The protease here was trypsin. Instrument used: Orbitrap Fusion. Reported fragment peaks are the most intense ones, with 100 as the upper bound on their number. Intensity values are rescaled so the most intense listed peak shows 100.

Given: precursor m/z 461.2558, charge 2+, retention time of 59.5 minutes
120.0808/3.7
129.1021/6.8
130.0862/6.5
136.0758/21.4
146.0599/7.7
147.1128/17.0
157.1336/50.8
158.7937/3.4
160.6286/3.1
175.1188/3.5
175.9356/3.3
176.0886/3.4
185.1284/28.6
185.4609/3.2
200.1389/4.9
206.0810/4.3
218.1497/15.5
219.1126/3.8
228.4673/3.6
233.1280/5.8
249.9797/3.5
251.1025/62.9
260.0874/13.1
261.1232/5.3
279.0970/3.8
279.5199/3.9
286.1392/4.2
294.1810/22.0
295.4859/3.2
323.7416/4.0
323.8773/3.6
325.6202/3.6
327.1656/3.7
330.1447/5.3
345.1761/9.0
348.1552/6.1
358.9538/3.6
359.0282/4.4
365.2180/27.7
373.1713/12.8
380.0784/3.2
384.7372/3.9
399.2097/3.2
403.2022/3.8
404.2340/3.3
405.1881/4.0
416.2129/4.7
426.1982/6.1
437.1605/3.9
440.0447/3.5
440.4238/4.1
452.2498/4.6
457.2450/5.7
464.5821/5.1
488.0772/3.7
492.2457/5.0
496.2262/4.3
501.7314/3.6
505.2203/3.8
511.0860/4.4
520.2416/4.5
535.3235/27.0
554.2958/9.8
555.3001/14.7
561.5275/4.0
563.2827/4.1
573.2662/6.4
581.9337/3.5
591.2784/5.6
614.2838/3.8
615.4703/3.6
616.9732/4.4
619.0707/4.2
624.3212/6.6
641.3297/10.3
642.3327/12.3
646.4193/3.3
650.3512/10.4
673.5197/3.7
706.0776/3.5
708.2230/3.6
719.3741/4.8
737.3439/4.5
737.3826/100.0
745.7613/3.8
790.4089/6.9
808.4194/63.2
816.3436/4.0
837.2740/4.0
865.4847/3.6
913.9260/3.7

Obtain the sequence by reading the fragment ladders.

The precursor appears at m/z 461.2558 with charge 2+; its neutral mass is 920.497 Da.

From the C-terminus, the y series, with water plus one proton (19.018) as its origin:
y1 147.1128: +128.0950 = K
y2 218.1497: +71.0369 = A
y3 365.2180: +147.0683 = F
y5 535.3235: +170.1055 = a gap that may be A + V, or G + L/I (this step gives no order)
y6 650.3512: +115.0277 = D
y7 737.3826: +87.0314 = S
y8 808.4194: +71.0368 = A
Gap from the last y ion to MH+: 113.08 = L/I

Reading, N- to C-terminus: LASD(170.1055 Da)FAK (unresolved stretches are given as masses). Any L could be I.

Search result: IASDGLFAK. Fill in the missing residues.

The gap of 170.1055 is GL, calculated 170.106.
Its calculated mass is 920.497 Da, and the precursor gives 920.497.

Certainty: 99%
Labelled peaks: 737.3826 = y7, 808.4194 = y8, 157.1336 = a2, 185.1284 = b2, 365.2180 = y3, 535.3235 = y5, 147.1128 = y1, 218.1497 = y2, 260.0874 = internal-SDG, 373.1713 = internal-SDGL, 650.3512 = y6, 790.4089 = y8-H2O, 129.1021 = y1-H2O, 130.0862 = y1-NH3, 426.1982 = b5-H2O, 200.1389 = y2-H2O, 719.3741 = y7-H2O, 452.2498 = p-H2O^2+, 286.1392 = internal-DGL, 219.1126 = internal-FA, 120.0808 = imm. F